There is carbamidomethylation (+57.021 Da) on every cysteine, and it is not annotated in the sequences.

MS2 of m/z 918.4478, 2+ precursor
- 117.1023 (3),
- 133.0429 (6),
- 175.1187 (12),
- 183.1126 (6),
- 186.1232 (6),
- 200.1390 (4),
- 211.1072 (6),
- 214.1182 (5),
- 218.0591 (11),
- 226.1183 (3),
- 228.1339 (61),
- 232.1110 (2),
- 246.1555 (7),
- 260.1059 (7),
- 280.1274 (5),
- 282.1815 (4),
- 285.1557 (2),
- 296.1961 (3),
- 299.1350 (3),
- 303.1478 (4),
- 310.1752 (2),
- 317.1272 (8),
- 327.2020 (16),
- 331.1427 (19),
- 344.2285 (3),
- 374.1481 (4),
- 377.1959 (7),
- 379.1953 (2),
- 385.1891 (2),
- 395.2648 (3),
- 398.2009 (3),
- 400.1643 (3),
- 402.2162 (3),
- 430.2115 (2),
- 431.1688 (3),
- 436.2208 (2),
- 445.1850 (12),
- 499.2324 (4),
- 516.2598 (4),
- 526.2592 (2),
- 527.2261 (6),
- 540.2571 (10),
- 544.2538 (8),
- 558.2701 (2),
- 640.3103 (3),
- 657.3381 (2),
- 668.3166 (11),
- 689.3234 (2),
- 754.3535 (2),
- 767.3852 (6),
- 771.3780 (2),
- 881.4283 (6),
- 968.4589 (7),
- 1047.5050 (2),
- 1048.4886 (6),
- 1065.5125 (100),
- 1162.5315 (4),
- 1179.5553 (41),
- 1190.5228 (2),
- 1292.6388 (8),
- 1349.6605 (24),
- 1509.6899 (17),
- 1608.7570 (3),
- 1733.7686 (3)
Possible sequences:
  INVCGLNPSNVQYMAR: 99%
Modifications: only the fixed ones
Calculated monoisotopic mass: 1834.8818 Da
Precursor error: -0.4 ppm
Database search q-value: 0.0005
Protein: Aspartate aminotransferase (LOC118263189, A0A9R0EFN9)
Neutral mass: 1834.881 Da
Annotation: imm. C(cam) 133.04, y1 175.12, NV-28 internal 186.12, a2 200.14, b2-17 211.11, NV internal 214.12, CG internal 218.06, b2 228.13, VC-28 internal 232.11, y2 246.16, VC internal 260.11, GLN internal 285.16, NPS internal 299.14, b3-17 310.18, VCG internal 317.13, b3 327.20, CGL internal 331.14, NVC internal 374.15, y3 377.20, PSNV internal 398.20, VCGL internal 430.21, NVCG internal 431.17, CGLN internal 445.19, a5 516.26, PSNVQ internal 526.26, b5-17 527.23, y4 540.26, b5 544.25, b6-17 640.31, b6 657.34, y5 668.32, PSNVQY internal 689.32, b7-17 754.35, y6 767.39, b7 771.38, y7 881.43, y8 968.46, y9-18 1047.51, y9-17 1048.49, y9 1065.51, y10-17 1162.53, y10 1179.56, y11 1292.64, y12 1349.66, y13 1509.69, y14 1608.76

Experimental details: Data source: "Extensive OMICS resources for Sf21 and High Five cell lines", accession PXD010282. Organisms in this study: Spodoptera frugiperda and Trichoplusia ni. Sample details: strain: Sf21; material: cells; extract: tryptic peptides, high pH reversed-phase prefractionated; method: MaxQuant Andromeda peak list, HCD FTMS. The protease here was trypsin. Peaks come from MaxQuant's processed lists, in which most multiply charged fragments are given as 1+.